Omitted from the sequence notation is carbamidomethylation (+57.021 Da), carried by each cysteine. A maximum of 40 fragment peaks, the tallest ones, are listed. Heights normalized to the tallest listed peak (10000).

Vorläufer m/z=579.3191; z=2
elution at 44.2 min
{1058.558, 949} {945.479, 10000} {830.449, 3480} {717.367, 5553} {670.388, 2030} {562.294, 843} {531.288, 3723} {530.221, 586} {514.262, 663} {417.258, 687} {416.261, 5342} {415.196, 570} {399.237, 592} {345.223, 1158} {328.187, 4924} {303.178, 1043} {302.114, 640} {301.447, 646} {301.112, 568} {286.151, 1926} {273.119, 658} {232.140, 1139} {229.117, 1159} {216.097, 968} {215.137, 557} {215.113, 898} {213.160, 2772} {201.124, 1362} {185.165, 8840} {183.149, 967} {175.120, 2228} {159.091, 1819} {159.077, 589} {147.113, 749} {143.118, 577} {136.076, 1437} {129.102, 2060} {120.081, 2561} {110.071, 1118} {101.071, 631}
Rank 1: no reliable match
Precursor neutral mass: 1156.624 Da

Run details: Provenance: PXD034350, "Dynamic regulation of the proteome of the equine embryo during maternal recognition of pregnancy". Source organism: Equus caballus. Recorded for this sample: material: embryo (conceptus). The peptides come from proteins digested with trypsin. Recorded with HCD fragmentation (instrument: Q Exactive HF).